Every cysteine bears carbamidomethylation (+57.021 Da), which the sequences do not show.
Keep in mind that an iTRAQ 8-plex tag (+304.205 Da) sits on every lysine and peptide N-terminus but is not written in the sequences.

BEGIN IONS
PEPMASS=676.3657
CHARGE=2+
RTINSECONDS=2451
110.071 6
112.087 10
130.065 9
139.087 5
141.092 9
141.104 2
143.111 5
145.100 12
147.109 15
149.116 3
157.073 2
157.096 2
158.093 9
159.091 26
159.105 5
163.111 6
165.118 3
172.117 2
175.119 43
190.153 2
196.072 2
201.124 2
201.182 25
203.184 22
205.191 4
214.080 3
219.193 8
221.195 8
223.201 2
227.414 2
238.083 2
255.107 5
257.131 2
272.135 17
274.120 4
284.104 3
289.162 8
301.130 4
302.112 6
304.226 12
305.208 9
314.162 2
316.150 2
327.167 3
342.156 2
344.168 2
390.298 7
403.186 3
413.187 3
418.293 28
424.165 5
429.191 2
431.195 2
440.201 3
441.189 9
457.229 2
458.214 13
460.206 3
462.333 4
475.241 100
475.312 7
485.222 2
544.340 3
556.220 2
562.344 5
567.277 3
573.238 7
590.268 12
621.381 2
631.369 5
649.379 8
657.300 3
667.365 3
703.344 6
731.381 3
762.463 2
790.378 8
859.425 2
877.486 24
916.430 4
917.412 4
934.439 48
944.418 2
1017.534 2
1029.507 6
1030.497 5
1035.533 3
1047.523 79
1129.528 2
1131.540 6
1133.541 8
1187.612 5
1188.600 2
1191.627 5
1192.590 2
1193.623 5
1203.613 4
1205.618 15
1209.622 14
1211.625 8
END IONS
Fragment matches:
ion	m/z
y1 +R	175.119
y2 +N	289.162
y3 +W	475.241
y4 +D	590.268
y5 +L	703.344
y6 +S	790.378
y8 +GS	934.439
b1 +L	418.293
b2 +G	475.312
b3 +S	562.344
b4 +S	649.379
b5 +L	762.463
b6 +D	877.486
y1-17	158.093
y2-17	272.135
y3-18	457.229
y3-17	458.214
y4-17	573.238
y8-18	916.430
y8-17	917.412
b3-18	544.340
b4-18	631.369
a1	390.298
a4	621.381
precursor-18^2+	667.365
internal SL	201.124
internal DW-28	274.120
internal WN	301.130
internal DW	302.112
internal SLD	316.150
imm R-17	112.087
imm W	159.091
cleaved tag	305.208
Top hit: LGSSLDWNR [very strong, 99%]
Chemical formula: C52[13C]7H94N17[15N]O18
Monoisotopic mass: 1350.7199 Da
Precursor mass error: -2.2 ppm
Matched intensity: 51%
Cleavages seen: 8 of 8
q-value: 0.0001
Protein match: Valine--tRNA ligase (VARS1, A0A452E6R0)
Location: 446-454
Organism: Capra hircus
Measured neutral mass: 1350.717 Da

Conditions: Biological source: Capra hircus. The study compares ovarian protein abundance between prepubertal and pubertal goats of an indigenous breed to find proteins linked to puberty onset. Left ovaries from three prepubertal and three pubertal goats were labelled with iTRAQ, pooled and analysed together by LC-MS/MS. Recorded for this sample: strain: Anhui white goat; material: ovary; itraq mix: prepubertal and pubertal ovaries. Peptides were generated by digestion with trypsin. What were the spectra measured on? Q Exactive HF.